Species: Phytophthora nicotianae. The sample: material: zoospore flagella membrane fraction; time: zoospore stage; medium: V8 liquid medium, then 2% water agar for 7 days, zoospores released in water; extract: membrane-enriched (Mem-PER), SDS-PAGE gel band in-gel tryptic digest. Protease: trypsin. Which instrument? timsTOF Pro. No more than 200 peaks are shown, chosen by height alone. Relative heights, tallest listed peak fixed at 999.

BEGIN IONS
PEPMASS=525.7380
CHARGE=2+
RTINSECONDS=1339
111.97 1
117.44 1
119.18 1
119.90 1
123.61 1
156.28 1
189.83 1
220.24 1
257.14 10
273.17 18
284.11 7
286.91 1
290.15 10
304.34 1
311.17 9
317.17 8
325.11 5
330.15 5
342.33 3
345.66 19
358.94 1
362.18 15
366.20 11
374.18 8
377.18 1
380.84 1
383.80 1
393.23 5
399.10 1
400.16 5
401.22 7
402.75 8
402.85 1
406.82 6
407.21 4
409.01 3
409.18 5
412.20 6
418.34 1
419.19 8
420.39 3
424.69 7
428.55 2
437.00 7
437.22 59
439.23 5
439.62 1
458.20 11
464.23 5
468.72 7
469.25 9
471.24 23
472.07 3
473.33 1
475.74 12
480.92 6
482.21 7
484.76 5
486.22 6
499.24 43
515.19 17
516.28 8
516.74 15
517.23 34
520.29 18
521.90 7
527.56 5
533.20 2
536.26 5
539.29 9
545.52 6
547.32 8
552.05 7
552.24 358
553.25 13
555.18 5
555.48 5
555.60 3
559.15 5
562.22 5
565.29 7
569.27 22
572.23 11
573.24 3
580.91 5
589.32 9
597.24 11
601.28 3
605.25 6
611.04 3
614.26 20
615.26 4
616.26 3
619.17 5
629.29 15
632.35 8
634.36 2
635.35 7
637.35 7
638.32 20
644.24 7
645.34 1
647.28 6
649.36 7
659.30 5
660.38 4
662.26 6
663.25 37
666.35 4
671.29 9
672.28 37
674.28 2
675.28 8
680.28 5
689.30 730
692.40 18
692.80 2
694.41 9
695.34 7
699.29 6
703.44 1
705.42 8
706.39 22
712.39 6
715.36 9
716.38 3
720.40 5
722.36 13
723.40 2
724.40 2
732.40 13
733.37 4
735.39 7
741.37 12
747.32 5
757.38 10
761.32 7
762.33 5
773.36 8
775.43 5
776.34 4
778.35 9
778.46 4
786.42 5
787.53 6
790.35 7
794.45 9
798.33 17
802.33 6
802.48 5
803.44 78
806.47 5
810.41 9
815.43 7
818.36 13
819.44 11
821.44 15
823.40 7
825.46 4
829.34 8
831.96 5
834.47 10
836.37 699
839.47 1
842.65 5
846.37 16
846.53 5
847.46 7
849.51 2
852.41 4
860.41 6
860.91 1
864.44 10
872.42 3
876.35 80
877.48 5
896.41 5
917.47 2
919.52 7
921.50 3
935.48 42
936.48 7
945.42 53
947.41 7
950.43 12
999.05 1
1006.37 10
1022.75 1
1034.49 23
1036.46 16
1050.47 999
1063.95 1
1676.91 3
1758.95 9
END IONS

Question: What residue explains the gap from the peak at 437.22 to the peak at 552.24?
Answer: The step is 115.02; aspartate (D) has residue mass 115.03 and matches it.

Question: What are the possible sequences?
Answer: {"DVFHDFDR": "confident"}

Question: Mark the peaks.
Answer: b(3) 362.18, FHD internal 400.16, y(3) 437.22, a(4) 471.24, b(4) 499.24, HDFD internal 515.19, precursor-18^2 516.74, precursor-17^2 517.23, y(4) 552.24, y(4)+i 553.25, b(5) 614.26, y(5)-18 671.29, y(5)-17 672.28, y(5) 689.30, b(6) 761.32, b(6)+i 762.33, y(6)-18 818.36, y(6) 836.37, b(7) 876.35, precursor 1050.47

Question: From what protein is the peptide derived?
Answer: EF-hand domain-containing protein (L916_20745, W2HW66), residues 164 to 171 (shared; other genes: 5).

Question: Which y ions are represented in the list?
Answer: y3, y4, y5 and y6.

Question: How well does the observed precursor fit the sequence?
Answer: The error is +4.6 ppm relative to the theoretical m/z of 525.7356.

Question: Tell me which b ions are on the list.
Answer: b3, b4, b5, b6 and b7.